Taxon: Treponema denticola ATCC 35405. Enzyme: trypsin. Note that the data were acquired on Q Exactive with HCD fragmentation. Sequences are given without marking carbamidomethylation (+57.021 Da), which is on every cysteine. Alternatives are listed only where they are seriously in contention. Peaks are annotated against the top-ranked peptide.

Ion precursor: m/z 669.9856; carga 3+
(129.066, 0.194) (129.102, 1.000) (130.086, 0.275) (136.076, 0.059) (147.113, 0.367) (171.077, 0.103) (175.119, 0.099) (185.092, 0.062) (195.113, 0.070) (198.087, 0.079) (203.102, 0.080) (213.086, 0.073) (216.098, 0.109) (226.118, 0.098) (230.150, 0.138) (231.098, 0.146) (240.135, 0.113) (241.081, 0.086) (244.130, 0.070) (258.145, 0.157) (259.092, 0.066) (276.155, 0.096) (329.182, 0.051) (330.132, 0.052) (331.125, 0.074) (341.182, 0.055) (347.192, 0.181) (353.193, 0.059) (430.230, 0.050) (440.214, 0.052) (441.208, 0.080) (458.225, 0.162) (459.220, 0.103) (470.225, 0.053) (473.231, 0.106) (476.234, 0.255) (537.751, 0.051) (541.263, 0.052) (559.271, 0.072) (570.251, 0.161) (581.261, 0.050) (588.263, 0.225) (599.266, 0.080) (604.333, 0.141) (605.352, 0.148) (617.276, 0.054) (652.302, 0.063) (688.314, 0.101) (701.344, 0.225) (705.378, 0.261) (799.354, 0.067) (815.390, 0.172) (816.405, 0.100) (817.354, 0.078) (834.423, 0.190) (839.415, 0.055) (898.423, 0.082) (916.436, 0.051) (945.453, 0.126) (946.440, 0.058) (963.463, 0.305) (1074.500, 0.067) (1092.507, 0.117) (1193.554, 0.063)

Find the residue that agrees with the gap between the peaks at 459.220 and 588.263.
A difference of 129.043 is observed; it matches glutamate (E), residue mass 129.043.

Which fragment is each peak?
y1: 147.113
y2: 276.155
y3: 347.192
y4: 476.234
y5: 604.333
y6: 705.378
y6++: 353.193
y7: 834.423
y8: 963.463
y9: 1092.507
y10: 1193.554
y14++: 839.415
b2: 129.066
b3: 216.098
b4: 331.125
b5: 459.220
b6: 588.263
b7: 701.344
b8: 815.390
b9: 916.436
y1-H2O: 129.102
y1-NH3: 130.086
y2-H2O: 258.145
y3-H2O: 329.182
y4-H2O: 458.225
y7-H2O: 816.405
y8-H2O: 945.453
y8-NH3: 946.440
y8-H2O++: 473.231
y9-H2O: 1074.500
y9-H2O++: 537.751
b3-H2O: 198.087
b5-H2O: 441.208
b6-H2O: 570.251
b9-H2O: 898.423
internal TE-CO: 203.102
internal TE-H2O: 213.086
internal TK: 230.150
internal TE: 231.098
internal EE-H2O: 241.081
internal DK: 244.130
internal EE: 259.092
internal EAE: 330.132
internal TKEA: 430.230

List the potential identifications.
AGSDKELNTEEETKEAEK (0.99)

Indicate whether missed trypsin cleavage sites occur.
Yes, 2: after K5 and K14.

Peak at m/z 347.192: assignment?
m/z 347.192 = y3; the last 3 residues (AEK), charge 1+.

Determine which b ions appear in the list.
b2, b3, b4, b5, b6, b7, b8 and b9.

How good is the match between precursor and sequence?
The m/z should be 669.9833 in theory, so the error is +3.5 ppm.